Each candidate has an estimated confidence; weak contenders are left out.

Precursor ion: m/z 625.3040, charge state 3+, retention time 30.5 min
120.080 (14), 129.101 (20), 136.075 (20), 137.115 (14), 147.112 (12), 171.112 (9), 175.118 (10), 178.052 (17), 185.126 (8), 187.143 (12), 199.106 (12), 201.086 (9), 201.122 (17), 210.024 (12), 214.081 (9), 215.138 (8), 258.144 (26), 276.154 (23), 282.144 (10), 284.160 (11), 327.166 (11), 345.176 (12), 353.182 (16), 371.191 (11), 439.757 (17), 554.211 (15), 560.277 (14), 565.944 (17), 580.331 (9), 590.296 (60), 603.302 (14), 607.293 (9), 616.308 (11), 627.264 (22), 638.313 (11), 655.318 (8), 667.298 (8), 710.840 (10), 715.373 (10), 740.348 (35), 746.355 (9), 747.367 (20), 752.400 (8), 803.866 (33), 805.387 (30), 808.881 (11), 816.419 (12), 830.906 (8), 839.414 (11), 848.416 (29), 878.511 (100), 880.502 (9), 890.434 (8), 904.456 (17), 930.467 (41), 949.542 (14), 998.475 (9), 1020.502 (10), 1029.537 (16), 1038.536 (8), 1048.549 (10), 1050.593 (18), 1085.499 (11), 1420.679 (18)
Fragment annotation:
* 129.101 = y(1)-H2O+
* 147.112 = y(1)+
* 258.144 = y(2)-H2O+
* 276.154 = y(2)+
* 715.373 = y(6)+
* 816.419 = y(7)+
* 930.467 = y(8)+
* 1029.537 = y(9)+
Possible sequences:
1. (cam)-MLDAEDIVNTARPDEK (very low, 30%)
Neutral mass: 1872.890 Da

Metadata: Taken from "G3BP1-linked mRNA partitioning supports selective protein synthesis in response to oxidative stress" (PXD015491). Sample species: Homo sapiens. The study asks how the stress granule nucleator G3BP1 partitions mRNAs and proteins under arsenite-induced oxidative stress in prostate cancer PC-3 cells. For proteomics, APEX proximity labelling compared heavy SILAC cells expressing APEX-G3BP1 with light SILAC cells expressing empty APEX vector, with or without arsenite. Biotinylated proteins were pulled down with streptavidin and the light and heavy samples were mixed per run. Conditions of this sample: strain: PC-3; material: cells; extract: streptavidin pull-down of APEX-biotinylated proteins; silac mix: light empty-vector APEX control and heavy APEX-G3BP1. Cleaved with trypsin. Measured on Orbitrap Fusion Lumos (HCD).